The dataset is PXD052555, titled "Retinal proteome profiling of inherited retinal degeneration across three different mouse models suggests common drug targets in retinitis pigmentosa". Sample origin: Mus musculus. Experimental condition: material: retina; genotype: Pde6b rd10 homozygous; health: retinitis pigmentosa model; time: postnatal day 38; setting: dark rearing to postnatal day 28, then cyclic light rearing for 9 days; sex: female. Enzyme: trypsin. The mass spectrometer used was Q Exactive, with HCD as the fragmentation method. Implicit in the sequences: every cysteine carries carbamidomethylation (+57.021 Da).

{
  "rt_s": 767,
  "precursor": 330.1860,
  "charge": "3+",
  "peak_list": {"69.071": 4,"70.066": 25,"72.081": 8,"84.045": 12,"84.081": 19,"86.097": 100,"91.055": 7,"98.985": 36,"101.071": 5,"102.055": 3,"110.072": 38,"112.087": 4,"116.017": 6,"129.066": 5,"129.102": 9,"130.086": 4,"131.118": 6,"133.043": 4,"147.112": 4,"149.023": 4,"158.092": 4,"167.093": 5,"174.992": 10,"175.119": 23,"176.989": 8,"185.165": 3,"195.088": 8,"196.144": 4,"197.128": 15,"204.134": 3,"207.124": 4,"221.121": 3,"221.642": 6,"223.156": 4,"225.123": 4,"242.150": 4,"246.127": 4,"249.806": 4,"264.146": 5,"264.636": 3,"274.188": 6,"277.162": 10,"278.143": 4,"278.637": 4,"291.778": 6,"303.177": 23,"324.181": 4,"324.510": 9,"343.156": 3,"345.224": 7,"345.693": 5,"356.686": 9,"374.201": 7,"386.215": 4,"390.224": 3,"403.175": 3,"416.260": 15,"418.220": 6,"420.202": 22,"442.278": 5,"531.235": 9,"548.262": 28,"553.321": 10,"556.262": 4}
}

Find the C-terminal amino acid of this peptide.
It is arginine (R).

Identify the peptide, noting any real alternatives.
QLGHHIGAR
Match probability: 99%

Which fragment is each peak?
immonium Q-NH3: 84.045
immonium L/I: 86.097
a1: 101.071
immonium H: 110.072
immonium R-NH3: 112.087
int(GA): 129.066
y1-NH3: 158.092
int(GH-CO): 167.093
y1: 175.119
int(GH): 195.088
b2-NH3: 225.123
b2: 242.150
y7+++: 249.806
y5++: 277.162
b5-H2O++: 278.143
b5-NH3++: 278.637
y3: 303.177
parent-H2O+++: 324.181
parent-NH3+++: 324.510
y6++: 345.693
y7++: 374.201
y4: 416.260
b4-H2O: 418.220
y5: 553.321
b5-NH3: 556.262